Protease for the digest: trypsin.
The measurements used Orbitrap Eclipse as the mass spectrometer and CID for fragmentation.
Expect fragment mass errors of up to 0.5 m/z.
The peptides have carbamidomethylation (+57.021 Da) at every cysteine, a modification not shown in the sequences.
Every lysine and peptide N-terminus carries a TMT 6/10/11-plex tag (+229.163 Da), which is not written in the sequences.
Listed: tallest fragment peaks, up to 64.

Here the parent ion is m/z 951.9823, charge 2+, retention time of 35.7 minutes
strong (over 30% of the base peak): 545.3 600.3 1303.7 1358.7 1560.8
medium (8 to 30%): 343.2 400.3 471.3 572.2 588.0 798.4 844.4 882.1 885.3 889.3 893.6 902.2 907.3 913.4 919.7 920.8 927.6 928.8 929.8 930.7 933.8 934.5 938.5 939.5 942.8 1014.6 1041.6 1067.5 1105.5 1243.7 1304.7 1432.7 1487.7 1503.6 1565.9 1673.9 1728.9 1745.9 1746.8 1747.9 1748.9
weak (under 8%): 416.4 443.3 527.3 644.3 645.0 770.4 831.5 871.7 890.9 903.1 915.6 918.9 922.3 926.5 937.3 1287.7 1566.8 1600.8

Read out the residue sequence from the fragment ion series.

The precursor appears at m/z 951.9823 with charge 2+; its neutral mass is 1901.950 Da.

From the C-terminus, the y series, with water plus one proton (19.018) as its origin:
y ion 416.4: +397.4 = a gap, not read here
y ion 545.3: +128.9 = E
y ion 889.3: +344.0 = a gap, not read here
y ion 1105.5: +216.2 = perhaps D + T, or E + S (order unknown)
y ion 1303.7: +198.2 = perhaps P + T, or V + V (order unknown)
y ion 1432.7: +129.0 = E
y ion 1503.6: +70.9 = A
y ion 1560.8: +57.2 = G
Subtract the last y ion from the whole peptide (MH+): 342.2 = L/I with the terminal +229.16

b ions, from the N-terminus, starting at a proton (1.007):
b1 343.2: +342.2 = L/I with the terminal +229.16
b2 400.3: +57.1 = G
b3 471.3: +71.0 = A
b4 600.3: +129.0 = E
b6 798.4: +198.1 = perhaps P + T, or V + V (order unknown)
b8 1014.6: +216.2 = perhaps D + T, or E + S (order unknown)
b10 1243.7: +229.1 = perhaps D + N, or Q + T (order unknown)
b11 1358.7: +115.0 = D
b12 1487.7: +129.0 = E
b13 1600.8: +113.1 = L/I
b14 1728.9: +128.1 = Q
The gap from the last b ion to the whole peptide (MH+, less water) is 156.0, which corresponds to R

So far the sequence reads LGAE[gap 198.1][gap 216.2][gap 229.1]DELQR, with masses in place of the unread parts. I and L are not distinguished.

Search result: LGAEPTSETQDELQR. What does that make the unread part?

198.1 Da is PT, whose residues add up to 198.100.
216.2 Da is SE, whose residues add up to 216.075.
229.1 Da is TQ, whose residues add up to 229.106.
The peptide's calculated mass is 1901.953 Da.

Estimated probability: 99%
Marked peaks: [(343.2, "b1"), (400.3, "b2"), (416.4, "y3"), (443.3, "a3"), (471.3, "b3"), (527.3, "y4-H2O"), (545.3, "y4"), (600.3, "b4"), (798.4, "b6"), (889.3, "y7"), (942.8, "prec-H2O++"), (1014.6, "b8"), (1105.5, "y9"), (1243.7, "b10"), (1303.7, "y11"), (1304.7, "y11 isotope"), (1358.7, "b11"), (1432.7, "y12"), (1487.7, "b12"), (1503.6, "y13"), (1560.8, "y14"), (1600.8, "b13"), (1728.9, "b14")]